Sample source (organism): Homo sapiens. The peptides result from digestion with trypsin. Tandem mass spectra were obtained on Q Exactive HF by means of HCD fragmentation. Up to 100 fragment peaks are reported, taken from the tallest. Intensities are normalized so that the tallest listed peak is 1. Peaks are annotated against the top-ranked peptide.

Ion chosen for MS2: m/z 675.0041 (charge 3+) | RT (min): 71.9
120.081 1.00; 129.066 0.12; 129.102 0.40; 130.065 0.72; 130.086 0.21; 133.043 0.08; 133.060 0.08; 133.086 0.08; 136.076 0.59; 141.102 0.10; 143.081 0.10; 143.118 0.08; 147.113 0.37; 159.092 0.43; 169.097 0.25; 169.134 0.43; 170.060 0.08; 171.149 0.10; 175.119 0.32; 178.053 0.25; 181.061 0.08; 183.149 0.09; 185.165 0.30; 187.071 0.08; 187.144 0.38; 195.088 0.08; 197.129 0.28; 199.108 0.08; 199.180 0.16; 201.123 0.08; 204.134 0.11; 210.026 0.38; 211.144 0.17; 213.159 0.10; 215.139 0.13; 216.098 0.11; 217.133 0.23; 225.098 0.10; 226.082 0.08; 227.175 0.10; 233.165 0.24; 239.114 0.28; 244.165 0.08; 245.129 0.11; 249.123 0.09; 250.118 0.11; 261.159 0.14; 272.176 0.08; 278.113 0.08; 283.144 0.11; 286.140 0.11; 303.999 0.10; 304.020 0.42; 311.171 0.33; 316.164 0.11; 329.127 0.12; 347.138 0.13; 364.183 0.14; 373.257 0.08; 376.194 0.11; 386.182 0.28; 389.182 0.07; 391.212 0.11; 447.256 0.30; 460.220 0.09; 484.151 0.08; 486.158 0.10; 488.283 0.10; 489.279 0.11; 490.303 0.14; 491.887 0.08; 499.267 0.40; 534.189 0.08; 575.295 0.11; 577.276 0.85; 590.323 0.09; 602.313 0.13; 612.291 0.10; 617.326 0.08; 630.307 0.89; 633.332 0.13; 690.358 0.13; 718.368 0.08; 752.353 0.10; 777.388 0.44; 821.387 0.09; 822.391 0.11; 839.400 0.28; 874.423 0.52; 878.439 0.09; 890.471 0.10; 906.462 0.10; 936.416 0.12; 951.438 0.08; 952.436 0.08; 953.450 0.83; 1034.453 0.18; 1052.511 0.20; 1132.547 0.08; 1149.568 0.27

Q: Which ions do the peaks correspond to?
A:
F immonium 120.08
Y immonium 136.08
y1+ 175.12
b2+ 239.11
internal VGE 286.14
internal PVN 311.17
b6++ 364.18
b3+ 386.18
y3+ 391.21
b4+ 499.27
y10++ 575.30
y5+ 577.28
a5+ 602.31
b5-H2O+ 612.29
b5+ 630.31
y7+ 839.40
b7+ 874.42
y8-NH3+ 936.42
y8+ 953.45
y9+ 1052.51
y10-NH3+ 1132.55
y10+ 1149.57

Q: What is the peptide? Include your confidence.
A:
1. THFLMPFPVNYVGECIR [99%]

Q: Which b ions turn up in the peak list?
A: b2, b3, b4, b5, b6 and b7.

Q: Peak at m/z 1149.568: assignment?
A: The annotation at m/z 1149.568 is y10+, which stands for the last 10 residues (PVNYVGECIR), charge 1+.

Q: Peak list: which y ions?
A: y1, y3, y5, y7, y8, y9 and y10.